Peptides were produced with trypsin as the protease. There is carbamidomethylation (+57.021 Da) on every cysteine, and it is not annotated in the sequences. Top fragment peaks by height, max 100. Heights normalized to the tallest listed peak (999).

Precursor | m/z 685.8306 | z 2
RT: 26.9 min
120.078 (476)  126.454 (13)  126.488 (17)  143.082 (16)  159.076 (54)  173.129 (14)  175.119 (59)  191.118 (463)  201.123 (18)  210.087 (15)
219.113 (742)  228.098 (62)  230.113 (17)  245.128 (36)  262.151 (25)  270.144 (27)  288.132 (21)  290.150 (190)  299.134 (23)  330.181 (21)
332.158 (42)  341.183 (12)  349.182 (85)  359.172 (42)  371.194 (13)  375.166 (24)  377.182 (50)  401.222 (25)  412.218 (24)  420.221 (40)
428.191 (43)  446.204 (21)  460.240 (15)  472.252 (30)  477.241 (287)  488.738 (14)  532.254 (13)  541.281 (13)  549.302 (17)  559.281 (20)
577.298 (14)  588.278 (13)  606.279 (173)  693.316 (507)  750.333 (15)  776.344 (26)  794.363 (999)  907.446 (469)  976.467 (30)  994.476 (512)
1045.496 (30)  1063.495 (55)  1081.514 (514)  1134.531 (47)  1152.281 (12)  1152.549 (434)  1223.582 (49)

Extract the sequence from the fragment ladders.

The precursor appears at m/z 685.8306 with charge 2+; its neutral mass is 1369.647 Da.

The y series is read from the C-terminus and starts from water plus a proton (19.018):
y1 175.119: +156.101 = R
y2 262.151: +87.032 = S
y3 349.182: +87.031 = S
y4 420.221: +71.039 = A
y5 477.241: +57.020 = G
y6 606.279: +129.038 = E
y7 693.316: +87.037 = S
y8 794.363: +101.047 = T
y9 907.446: +113.083 = L/I
y10 994.476: +87.030 = S
y11 1081.514: +87.038 = S
y12 1152.549: +71.035 = A
y13 1223.582: +71.033 = A
Gap from the last y ion to MH+: 147.07 = F

Stepping through the b ions from the N-terminus, beginning from a proton (1.007):
b2 219.113: +218.106 = maybe A + F; order not shown
b3 290.150: +71.037 = A
b4 377.182: +87.032 = S
b6 577.298: +200.116 = maybe L/I + S, or T + V; order not shown

matched_peptide = FAASSLTSEGASSR; calculated_mass = 1369.647 Da. Caveat: nothing in these steps tells L from I.

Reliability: 99%
Peak identities: 143.082: internal-AA, 159.076: internal-AS, 173.129: internal-SL-CO, 175.119: y1, 191.118: a2, 201.123: internal-SL, 219.113: b2, 230.113: internal-AAS, 262.151: y2, 290.150: b3, 332.158: y3-NH3, 349.182: y3, 359.172: b4-H2O, 377.182: b4, 420.221: y4, 446.204: b5-H2O, 477.241: y5, 488.738: y10-H2O(2+), 532.254: y11-H2O(2+), 549.302: a6, 559.281: b6-H2O, 577.298: b6, 588.278: y6-H2O, 606.279: y6, 693.316: y7, 794.363: y8, 907.446: y9, 976.467: y10-H2O, 994.476: y10, 1063.495: y11-H2O, 1081.514: y11, 1134.531: y12-H2O, 1152.549: y12, 1223.582: y13